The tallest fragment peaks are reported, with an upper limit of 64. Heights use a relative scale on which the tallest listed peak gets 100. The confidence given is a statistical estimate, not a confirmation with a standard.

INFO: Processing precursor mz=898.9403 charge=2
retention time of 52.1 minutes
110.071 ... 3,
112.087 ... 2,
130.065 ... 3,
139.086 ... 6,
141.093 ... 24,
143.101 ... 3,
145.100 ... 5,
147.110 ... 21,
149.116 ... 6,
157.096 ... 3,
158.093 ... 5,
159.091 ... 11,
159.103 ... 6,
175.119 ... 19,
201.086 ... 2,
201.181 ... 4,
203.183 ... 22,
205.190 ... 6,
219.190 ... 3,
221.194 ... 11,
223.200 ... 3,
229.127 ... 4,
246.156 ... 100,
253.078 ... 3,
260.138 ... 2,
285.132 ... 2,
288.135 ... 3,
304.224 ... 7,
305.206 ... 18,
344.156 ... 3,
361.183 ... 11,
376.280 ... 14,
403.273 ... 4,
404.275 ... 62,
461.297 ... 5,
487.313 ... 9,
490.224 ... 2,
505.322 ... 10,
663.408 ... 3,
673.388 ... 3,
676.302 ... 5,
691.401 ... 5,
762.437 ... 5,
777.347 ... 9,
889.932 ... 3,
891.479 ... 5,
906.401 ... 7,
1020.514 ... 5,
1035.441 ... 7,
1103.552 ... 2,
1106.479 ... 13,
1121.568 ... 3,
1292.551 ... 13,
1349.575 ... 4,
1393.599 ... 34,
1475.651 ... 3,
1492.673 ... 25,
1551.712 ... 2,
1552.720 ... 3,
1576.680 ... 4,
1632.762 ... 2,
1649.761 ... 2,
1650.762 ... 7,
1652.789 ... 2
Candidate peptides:
  (+304.21)-VTWAEETWEDAR	0.99
PTMs: an iTRAQ 8-plex tag on the N-terminus | Monoisotopic mass: 1795.8684 Da | Precursor mass error: -1.3 ppm | Explained intensity: 64% | Precursor neutral mass: 1795.866 Da | Peptide ends: one end was not made by the enzyme | Order not fixed by the main ion series: none
Assigned peaks: Imm-R-17 at 112.087; y1-17 at 158.093; Imm-W at 159.091; y1 at 175.119; int(AE) at 201.086; y2-17 at 229.127; y2 at 246.156; int(TW-28) at 260.138; int(TW) at 288.135; y3-17 at 344.156; y3 at 361.183; a1 at 376.280; b1 at 404.275; b2-18 at 487.313; y4 at 490.224; b2 at 505.322; a3 at 663.408; b3-18 at 673.388; y5 at 676.302; b3 at 691.401; b4 at 762.437; y6 at 777.347; p-18^2+ at 889.932; b5 at 891.479; y7 at 906.401; b6 at 1020.514; y8 at 1035.441; b7-18 at 1103.552; y9 at 1106.479; b7 at 1121.568; y10 at 1292.551; y11 at 1393.599; b10 at 1551.712; b10 13C at 1552.720

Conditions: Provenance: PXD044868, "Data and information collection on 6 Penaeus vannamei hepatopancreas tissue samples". The sample was prepared from Penaeus vannamei. The sample: material: hepatopancreas; treatment: white spot syndrome virus infection; time: 12 h post infection. The protease used was trypsin. Instrument used: Q Exactive HF.